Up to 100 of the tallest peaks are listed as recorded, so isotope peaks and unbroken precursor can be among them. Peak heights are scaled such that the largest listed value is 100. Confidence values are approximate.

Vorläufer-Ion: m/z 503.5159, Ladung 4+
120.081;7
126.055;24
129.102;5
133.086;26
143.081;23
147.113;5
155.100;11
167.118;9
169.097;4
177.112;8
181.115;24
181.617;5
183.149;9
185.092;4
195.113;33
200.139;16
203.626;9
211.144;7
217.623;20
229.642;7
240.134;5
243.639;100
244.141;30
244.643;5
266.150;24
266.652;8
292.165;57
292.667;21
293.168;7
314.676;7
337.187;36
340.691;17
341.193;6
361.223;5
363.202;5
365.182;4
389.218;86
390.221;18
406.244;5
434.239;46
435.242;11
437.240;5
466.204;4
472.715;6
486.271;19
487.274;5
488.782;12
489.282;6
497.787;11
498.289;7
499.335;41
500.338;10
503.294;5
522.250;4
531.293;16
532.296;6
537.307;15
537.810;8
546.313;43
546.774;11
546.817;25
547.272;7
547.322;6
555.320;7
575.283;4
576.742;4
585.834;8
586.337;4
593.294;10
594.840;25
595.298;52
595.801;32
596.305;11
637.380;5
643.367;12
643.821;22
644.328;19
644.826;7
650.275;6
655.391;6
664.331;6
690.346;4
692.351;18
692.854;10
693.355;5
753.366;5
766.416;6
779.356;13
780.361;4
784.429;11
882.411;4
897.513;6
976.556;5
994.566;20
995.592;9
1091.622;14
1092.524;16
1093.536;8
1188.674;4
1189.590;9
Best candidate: AAPPPPPPPPPLESS[Phospho]PRVK
Est. probability: 95%
Elemental formula: C90H144N23O27P
Calculated mass: 2010.0340 Da
Precursor error: +0.3 ppm
Intensity explained: 63%
Precursor neutral mass: 2010.034 Da
Residues the ladder does not order: P11-L12, S14-S15, P16-V18
Marked peaks:
ion	m/z
y1	147.113
y4	499.335
y4^3	167.118
y6	753.366
y7	882.411
y9^2	546.774
y10	1189.590
y10^2	595.298
y11^2	643.821
y12^2	692.351
b2	143.081
b3	240.134
b4	337.187
b5	434.239
b6	531.293
y1-H2O	129.102
y6-H3PO4	655.391
y7-H3PO4	784.429
y8-H3PO4	897.513
y9-H3PO4	994.566
y9-H3PO4^2	497.787
y10-H3PO4	1091.622
y10-H3PO4^2	546.313
y11-H3PO4	1188.674
y11-H3PO4^2	594.840
y12-H3PO4^2	643.367
a5	406.244
a6	503.294
int. AP	169.097
int. PL-CO	183.149
int. PP	195.113
int. PL	211.144
int. APP	266.150
int. PPP	292.165
int. APPP	363.202
int. PPPP	389.218
int. PPLE	437.240
int. PPPPP	486.271
int. PPP iso1	293.168
int. PPPP iso1	390.221
b5 iso1	435.242
int. PPPPP iso1	487.274
y9-H3PO4^2 iso1	498.289
y4 iso1	500.338
b6 iso1	532.296
y10-H3PO4^2 iso1	546.817
y9^2 iso1	547.272
y10-H3PO4^2 iso2	547.322
y10^2 iso1	595.801
y10^2 iso2	596.305
y11^2 iso1	644.328
y11^2 iso2	644.826
y12^2 iso1	692.854
y12^2 iso2	693.355

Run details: Cleaved with trypsin. The instrument in this experiment was Orbitrap Exploris 480; ions were fragmented by HCD.